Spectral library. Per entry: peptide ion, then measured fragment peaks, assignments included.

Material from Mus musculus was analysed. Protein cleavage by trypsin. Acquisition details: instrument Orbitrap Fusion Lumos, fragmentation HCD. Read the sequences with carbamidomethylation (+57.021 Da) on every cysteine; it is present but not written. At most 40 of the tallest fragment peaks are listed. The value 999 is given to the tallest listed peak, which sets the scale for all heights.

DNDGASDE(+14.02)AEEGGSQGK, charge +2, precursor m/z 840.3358
110.071 166
112.050 136
124.039 159
126.055 144
129.102 255 y1-H2O
136.062 215
138.055 324
168.066 145
202.082 135 a2
204.087 259
204.134 151 y2
230.077 310 b2
244.092 136 internal DGA
385.099 240 b4-NH3
402.126 210 b4
476.245 138 y5
533.267 536 y6
662.313 424 y7
716.276 135
725.831 169
726.084 171
743.354 162
743.692 350
790.111 136
791.353 531 y8
814.379 138
832.380 309
862.388 589 y9
911.426 211
961.774 194
967.442 447
967.776 402
968.116 188
1005.450 441 y10
1044.990 434
1053.475 197
1120.478 450 y11
1137.547 130
1207.504 999 y12
1278.546 204 y13
Posterior probability: 0.90

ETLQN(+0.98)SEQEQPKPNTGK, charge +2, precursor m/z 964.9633
112.051 175
129.102 80 y1-H2O
204.087 89
204.134 103 y2
213.087 191 b2-H2O
226.155 148 internal PK
231.098 110 b2
242.150 122 internal LQ
244.092 112 internal QN(+0.98)
305.182 98 y3
306.049 101
308.160 120
326.170 153 b3-H2O
357.176 88 internal LQN(+0.98)
419.225 78 y4
516.277 999 y5
569.256 107 b5-H2O
644.373 102 y6
671.834 128 y12²⁺
741.425 820 y7
784.863 180 y14-NH3²⁺
793.376 120 y14²⁺
849.918 173 y15²⁺
852.456 233 y8-NH3
869.482 79 y8
900.441 103 y16²⁺
947.442 96
955.962 273 precursor-H2O²⁺
956.460 414 precursor-H2O²⁺+i
956.940 97
980.517 88 y9-H2O
998.522 178 y9
1109.558 109 y10-NH3
1126.579 172 y10
1188.503 85 b10
1255.631 142 y11
1342.659 287 y12
1344.475 150
1457.684 320 y13
1585.735 89 y14
Posterior probability: 0.99